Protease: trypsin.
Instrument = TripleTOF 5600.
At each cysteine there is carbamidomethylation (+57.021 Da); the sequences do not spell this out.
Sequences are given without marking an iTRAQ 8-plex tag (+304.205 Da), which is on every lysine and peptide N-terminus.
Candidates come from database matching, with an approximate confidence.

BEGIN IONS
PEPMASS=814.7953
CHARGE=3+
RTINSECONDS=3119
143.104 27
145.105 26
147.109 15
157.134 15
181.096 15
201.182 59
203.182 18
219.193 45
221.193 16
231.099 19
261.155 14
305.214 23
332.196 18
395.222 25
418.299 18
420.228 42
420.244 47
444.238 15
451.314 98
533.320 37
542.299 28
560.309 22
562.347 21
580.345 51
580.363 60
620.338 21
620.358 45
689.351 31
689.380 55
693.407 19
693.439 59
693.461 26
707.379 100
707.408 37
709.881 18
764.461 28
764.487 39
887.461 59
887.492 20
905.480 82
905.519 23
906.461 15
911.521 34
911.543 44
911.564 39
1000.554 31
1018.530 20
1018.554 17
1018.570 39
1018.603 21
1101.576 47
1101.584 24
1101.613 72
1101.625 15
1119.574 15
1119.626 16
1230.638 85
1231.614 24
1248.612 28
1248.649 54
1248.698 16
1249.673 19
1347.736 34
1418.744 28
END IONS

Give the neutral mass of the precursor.
2441.364 Da, from (m/z − 1.00728) × 3.

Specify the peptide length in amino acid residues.
The peptide has 17 residues.

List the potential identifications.
DLSSPTLTEVAIFAIEK (0.99)

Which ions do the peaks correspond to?
451.31 y1 | 580.36 y2 | 693.44 y3 | 764.49 y4 | 911.54 y5 | 420.24 b1 | 533.32 b2 | 620.36 b3 | 707.38 b4 | 905.48 b6 | 1018.57 b7 | 1119.63 b8 | 1248.65 b9 | 1347.74 b10 | 1418.74 b11 | 562.35 y2-18 | 689.38 b4-18 | 887.49 b6-18 | 1000.55 b7-18 | 1101.61 b8-18 | 1230.64 b9-18 | 332.20 internal AIF

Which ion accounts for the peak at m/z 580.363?
The peak at m/z 580.363 comes from y2, that is, the last 2 residues (EK), charge 1+.

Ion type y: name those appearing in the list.
y1, y2, y3, y4 and y5.

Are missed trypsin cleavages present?
Missed cleavages: none.